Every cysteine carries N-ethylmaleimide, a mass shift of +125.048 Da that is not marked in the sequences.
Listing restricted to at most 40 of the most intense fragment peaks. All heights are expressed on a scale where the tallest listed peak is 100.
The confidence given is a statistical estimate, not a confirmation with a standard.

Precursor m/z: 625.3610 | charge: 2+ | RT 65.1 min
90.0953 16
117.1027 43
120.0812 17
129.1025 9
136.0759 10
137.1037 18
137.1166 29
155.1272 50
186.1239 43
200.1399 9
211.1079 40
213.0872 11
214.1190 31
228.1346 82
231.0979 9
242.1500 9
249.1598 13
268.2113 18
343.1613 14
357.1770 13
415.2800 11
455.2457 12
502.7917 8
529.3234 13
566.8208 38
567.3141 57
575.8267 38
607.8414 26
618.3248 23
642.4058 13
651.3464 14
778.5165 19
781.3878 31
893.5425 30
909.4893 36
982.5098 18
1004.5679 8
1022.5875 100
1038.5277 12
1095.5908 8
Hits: {"VQEDK(+8.01)LNFLK(+8.01)": 0.99}
Mods: a heavy SILAC label on K5 and a heavy SILAC label on K10 | Formula: C44[13C]12H92N10[15N]4O17 | Matched intensity: 62% | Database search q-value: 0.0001 | Protein match: procollagen-proline 4-dioxygenase (PH4alphaEFB, Q9VA69) | Position in protein: 52-61 | Observed mass: 1248.707 Da | Order taken from the database: none
Assignments:
1022.5875	y8+
228.1346	b2+
567.3141	y9-NH3++
155.1272	y1+
211.1079	b2-NH3+
566.8208	y9-H2O++
575.8267	y9++
893.5425	y7+
137.1166	y1-H2O+
778.5165	y6+
268.2113	y2+
982.5098	b8+
120.0812	immonium F
642.4058	y5+
529.3234	y4+
357.1770	b3+
415.2800	y3+
200.1399	a2+
1004.5679	y8-H2O+
1095.5908	b9+
502.7917	y8-H2O++

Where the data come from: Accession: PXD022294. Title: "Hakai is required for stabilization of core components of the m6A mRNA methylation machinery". Sample source (organism): Drosophila melanogaster. Sample details: strain: S2R+; material: cells; silac mix: Hakai knockdown (heavy) vs lacZ control knockdown (light), forward. Proteins were subjected to digestion with trypsin. Data were collected with HCD fragmentation on Q Exactive Plus.